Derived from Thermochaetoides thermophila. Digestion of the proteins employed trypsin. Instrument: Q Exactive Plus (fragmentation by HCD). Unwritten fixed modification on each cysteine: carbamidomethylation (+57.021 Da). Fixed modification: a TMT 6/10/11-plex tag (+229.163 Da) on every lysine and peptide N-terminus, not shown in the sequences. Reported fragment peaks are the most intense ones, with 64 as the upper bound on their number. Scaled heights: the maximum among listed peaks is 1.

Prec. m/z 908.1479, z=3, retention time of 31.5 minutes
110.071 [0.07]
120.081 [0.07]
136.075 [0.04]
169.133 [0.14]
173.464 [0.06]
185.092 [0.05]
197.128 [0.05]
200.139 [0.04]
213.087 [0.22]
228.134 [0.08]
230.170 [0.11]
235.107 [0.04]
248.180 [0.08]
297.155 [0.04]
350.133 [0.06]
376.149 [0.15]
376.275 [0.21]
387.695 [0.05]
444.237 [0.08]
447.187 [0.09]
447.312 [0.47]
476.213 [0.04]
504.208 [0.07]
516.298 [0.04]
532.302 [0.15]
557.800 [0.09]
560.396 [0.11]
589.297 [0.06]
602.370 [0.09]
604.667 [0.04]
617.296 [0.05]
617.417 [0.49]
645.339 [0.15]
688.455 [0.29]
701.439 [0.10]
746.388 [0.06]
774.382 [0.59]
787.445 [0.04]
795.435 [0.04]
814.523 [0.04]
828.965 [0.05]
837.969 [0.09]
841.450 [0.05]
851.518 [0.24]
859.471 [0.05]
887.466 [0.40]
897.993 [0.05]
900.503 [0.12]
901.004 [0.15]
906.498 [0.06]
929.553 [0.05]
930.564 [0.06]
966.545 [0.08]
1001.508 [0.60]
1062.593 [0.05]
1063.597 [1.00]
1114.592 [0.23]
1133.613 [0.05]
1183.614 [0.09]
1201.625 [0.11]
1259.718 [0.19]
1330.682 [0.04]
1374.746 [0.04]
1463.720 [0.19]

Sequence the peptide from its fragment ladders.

Neutral precursor mass: 2721.422 Da, from m/z 908.1479 at charge 3+.

y fragments, read from the C-terminus, starting with one water and one proton (19.018):
y1 376.275: +357.257 = K(+229.16)
y2 447.312: +71.037 = A
y3 560.396: +113.084 = L/I
y4 617.417: +57.021 = G
y5 688.455: +71.038 = A
y6 851.518: +163.063 = Y
y7 966.545: +115.027 = D
y8 1063.597: +97.052 = P
y10 1259.718: +196.121 = a gap (could be P + V, in either order)
y11 1374.746: +115.028 = D
Whole peptide (MH+) minus the last y ion: 1347.68 = an unread stretch

Here is the b series, read from the N-terminus and starting from a proton (1.007):
b 516.298: +515.291 = an unread stretch
b 645.339: +129.041 = E
b 774.382: +129.043 = E
b 887.466: +113.084 = L/I
b 1001.508: +114.042 = N
b 1114.592: +113.084 = L/I
b 1201.625: +87.033 = S
b 1463.720: +262.095 = a gap (could be D + F, or M + M, in either order)

Between the cleavages of b 1201.625 and y 1374.746, by the precursor mass: 147.07 = F

Putting the steps together: [515.291]EELNLSFD[196.121]PDYAGLAK. This is not a full sequence. L is written for L/I.

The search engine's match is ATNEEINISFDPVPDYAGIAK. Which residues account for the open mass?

The gap of 515.291 is (+229.16)-ATN, calculated 515.291.
The gap of 196.121 is PV, calculated 196.121.
Calculated mass 2721.427 Da; observed 2721.422 Da.

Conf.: confident
Peak annotations:
376.275  y(1) +K
447.312  y(2) +A
560.396  y(3) +I
617.417  y(4) +G
688.455  y(5) +A
851.518  y(6) +Y
966.545  y(7) +D
1063.597  y(8) +P
532.302  y(8)++
1259.718  y(10) +PV
1374.746  y(11) +D
516.298  b(3) +ATN
645.339  b(4) +E
774.382  b(5) +E
887.466  b(6) +I
1001.508  b(7) +N
1114.592  b(8) +I
1201.625  b(9) +S
1463.720  b(11) +FD
1183.614  b(9)-H2O
1330.682  b(10)-H2O
746.388  a(5)
859.471  a(6)
169.133  internal PV-CO
185.092  internal DP-CO
197.128  internal PV
200.139  internal IN-CO
213.087  internal DP
228.134  internal IN
235.107  internal SF
350.133  internal SFD
376.149  internal PDY
447.187  internal SFDP
504.208  internal PDYAG
617.296  internal PDYAGI
120.081  imm F
136.075  imm Y
230.170  intact tag